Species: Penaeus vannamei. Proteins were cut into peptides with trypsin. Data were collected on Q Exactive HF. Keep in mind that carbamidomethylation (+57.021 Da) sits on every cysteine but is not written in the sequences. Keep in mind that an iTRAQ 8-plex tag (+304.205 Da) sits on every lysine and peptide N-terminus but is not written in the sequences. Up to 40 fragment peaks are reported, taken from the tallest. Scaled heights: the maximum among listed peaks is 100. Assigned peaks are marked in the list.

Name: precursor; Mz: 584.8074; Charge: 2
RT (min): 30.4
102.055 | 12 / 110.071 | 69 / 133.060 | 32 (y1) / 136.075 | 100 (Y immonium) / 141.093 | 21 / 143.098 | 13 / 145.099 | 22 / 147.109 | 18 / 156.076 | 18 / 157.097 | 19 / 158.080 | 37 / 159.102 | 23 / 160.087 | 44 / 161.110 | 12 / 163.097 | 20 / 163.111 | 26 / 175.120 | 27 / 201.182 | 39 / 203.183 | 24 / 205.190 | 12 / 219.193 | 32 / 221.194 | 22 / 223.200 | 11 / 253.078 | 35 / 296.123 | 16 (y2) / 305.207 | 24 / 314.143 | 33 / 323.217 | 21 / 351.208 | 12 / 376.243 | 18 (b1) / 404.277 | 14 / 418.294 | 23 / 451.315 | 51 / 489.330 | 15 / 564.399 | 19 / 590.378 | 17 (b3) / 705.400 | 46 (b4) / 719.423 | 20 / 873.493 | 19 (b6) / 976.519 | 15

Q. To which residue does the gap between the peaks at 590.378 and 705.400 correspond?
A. Observed difference: 115.022. Matching residue: aspartate (D). Residue mass: 115.027.

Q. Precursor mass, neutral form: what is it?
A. By the relation M = (m/z − 1.00728) × 2, M is 1167.600 Da.

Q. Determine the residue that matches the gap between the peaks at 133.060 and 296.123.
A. Gap 163.063: tyrosine (Y), residue mass 163.063.

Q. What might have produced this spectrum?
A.
#1 ATIDPAYN, 98%

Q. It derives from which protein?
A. Chitinase (C7M84_014271, A0A423STZ3), residues 218 to 225 (not unique: other genes encoding it, 3).